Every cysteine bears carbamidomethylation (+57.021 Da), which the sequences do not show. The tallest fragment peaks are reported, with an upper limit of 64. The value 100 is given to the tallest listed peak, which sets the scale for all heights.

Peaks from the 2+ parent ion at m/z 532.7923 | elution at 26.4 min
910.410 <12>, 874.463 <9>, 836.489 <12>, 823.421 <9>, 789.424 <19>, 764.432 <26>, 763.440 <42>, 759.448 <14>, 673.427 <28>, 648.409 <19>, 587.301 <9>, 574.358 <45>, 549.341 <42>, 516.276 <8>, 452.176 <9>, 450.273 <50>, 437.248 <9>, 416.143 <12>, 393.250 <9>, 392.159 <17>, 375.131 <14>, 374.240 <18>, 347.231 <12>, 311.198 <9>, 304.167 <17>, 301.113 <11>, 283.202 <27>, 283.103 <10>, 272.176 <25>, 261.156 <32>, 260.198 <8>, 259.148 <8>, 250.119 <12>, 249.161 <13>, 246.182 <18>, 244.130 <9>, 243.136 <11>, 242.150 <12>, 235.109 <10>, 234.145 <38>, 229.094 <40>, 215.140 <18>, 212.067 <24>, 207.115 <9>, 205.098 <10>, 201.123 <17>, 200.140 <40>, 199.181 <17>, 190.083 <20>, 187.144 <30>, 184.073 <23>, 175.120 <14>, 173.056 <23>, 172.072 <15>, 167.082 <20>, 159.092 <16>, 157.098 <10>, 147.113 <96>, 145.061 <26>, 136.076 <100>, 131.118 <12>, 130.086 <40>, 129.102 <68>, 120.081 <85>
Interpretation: NNYVSLLNK (prob. 0.99)
Mods: none
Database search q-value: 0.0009
Order not shown by the fragments: S5-L6
Identified fragments:
910.410 <12> (?), 874.463 <9> (?), 836.489 <12> (y7), 823.421 <9> (?), 789.424 <19> (?), 764.432 <26> (?), 763.440 <42> (?), 759.448 <14> (?), 673.427 <28> (y6), 648.409 <19> (?), 587.301 <9> (?), 574.358 <45> (y5), 549.341 <42> (?), 516.276 <8> (?), 452.176 <9> (?), 450.273 <50> (?), 437.248 <9> (?), 416.143 <12> (?), 393.250 <9> (?), 392.159 <17> (b3), 375.131 <14> (b3-NH3), 374.240 <18> (y3), 347.231 <12> (?), 311.198 <9> (?), 304.167 <17> (?), 301.113 <11> (?), 283.202 <27> (?), 283.103 <10> (?), 272.176 <25> (?), 261.156 <32> (y2), 260.198 <8> (?), 259.148 <8> (?), 250.119 <12> (?), 249.161 <13> (?), 246.182 <18> (?), 244.130 <9> (y2-NH3), 243.136 <11> (?), 242.150 <12> (?), 235.109 <10> (?), 234.145 <38> (?), 229.094 <40> (b2), 215.140 <18> (?), 212.067 <24> (b2-NH3), 207.115 <9> (?), 205.098 <10> (?), 201.123 <17> (?), 200.140 <40> (?), 199.181 <17> (?), 190.083 <20> (?), 187.144 <30> (?), 184.073 <23> (?), 175.120 <14> (?), 173.056 <23> (?), 172.072 <15> (?), 167.082 <20> (?), 159.092 <16> (?), 157.098 <10> (?), 147.113 <96> (y1), 145.061 <26> (?), 136.076 <100> (immonium Y), 131.118 <12> (?), 130.086 <40> (y1-NH3), 129.102 <68> (y1-H2O), 120.081 <85> (?)
Likely interfering peptide: DGQDVVGFVK (2+, m/z 532.28): b2 (173.056) | y2 (246.182) | b3 (301.113) | y3 (393.250) | b4 (416.143) | y4 (450.273) | y5 (549.341) | y6 (648.409) | y7 (763.440)

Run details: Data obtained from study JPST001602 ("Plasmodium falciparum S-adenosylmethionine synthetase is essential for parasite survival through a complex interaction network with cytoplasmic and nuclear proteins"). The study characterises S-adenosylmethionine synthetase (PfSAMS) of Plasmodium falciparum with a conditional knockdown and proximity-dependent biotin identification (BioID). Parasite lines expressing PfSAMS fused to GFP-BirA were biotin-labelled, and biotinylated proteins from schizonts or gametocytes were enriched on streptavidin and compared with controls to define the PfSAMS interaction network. Protein digestion was performed with trypsin. Fragmentation: HCD.